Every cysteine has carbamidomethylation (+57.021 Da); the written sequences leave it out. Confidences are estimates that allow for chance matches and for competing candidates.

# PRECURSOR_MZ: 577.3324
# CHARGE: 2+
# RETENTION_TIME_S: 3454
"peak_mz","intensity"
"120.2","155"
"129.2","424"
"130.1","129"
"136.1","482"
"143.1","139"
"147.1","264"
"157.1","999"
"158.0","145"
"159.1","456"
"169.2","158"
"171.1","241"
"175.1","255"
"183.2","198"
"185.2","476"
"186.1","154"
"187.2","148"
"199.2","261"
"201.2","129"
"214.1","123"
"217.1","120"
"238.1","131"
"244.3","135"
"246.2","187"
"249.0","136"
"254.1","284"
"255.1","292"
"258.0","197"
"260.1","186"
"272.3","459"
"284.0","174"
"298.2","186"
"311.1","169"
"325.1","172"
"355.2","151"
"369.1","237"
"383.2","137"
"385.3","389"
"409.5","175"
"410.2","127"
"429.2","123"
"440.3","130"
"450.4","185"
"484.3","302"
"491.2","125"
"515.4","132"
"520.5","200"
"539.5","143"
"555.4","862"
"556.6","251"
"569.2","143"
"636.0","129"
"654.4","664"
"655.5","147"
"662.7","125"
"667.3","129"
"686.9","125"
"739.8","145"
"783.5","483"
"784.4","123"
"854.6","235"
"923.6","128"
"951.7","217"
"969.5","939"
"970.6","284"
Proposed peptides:
- LASPVVSDPLR, high, 99%
Chemical formula: C51H88N14O16; Monoisotopic mass: 1152.6503 Da; Mass error: -0.0 ppm; Matched intensity: 34%; Cleavages seen: 6 of 10; Specificity: one end was not made by the enzyme; Residues whose order the peaks leave open: L1-A2, V5-S7, P9-L10
Ions assigned: a2 or y1-H2O (157.1); y1 (175.1); b2 (185.2); a3 (244.3); b3-H2O (254.1); b3 (272.3); b4 (369.1); y3 (385.3); b5-H2O (450.4); b7 (654.4); b7+i (655.5); y9 (969.5); y9+i (970.6)

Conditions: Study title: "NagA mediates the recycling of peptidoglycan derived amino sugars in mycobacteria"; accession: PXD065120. The sample is from Mycolicibacterium smegmatis. Experimental condition: material: whole cells; medium: Middlebrook 7H9; time: mid-exponential phase (OD600 0.8); genotype: wild type. Digestion was done with trypsin. The instrument was Orbitrap Fusion. The fragment scans are low resolution (about ±0.5 m/z).